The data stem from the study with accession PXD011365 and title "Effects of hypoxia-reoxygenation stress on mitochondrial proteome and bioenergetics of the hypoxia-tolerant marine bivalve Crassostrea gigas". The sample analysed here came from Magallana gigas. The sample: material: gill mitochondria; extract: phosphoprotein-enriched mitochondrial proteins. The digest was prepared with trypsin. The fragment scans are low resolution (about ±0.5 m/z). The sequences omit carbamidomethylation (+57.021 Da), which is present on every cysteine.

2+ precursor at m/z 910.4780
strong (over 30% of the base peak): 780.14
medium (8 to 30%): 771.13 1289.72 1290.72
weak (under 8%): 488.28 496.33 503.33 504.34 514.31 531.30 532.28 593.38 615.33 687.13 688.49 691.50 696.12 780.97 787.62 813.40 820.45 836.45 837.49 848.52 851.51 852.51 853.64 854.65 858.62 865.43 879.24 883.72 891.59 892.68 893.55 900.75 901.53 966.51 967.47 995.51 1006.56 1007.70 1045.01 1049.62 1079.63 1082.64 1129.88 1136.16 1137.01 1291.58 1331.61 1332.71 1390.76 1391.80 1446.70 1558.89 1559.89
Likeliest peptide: NFPATPLLDYAIEVEK (very high, 99%)
Modified residues: none
Elemental formula: C85H130N18O26
Calculated monoisotopic mass: 1818.9404 Da
Precursor mass error: +0.6 ppm
Matched intensity: 69%
Bond coverage: 6 of 15
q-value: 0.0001
Neutral mass: 1818.941 Da
Residues whose order the peaks leave open: N1-F2, P3-A4, P6-L8, Y10-I12, E13-K16
Assigned peaks: 504.34 = y4 | 531.30 = b5 | 532.28 = b5 M+1 | 696.12 = y12++ | 771.13 = y14-H2O++ | 780.14 = y14++ | 851.51 = y7 | 901.53 = precursor-H2O++ | 966.51 = y8 | 967.47 = y8 M+1 | 1289.72 = y11 | 1290.72 = y11 M+1 | 1390.76 = y12 | 1391.80 = y12 M+1 | 1558.89 = y14 | 1559.89 = y14 M+1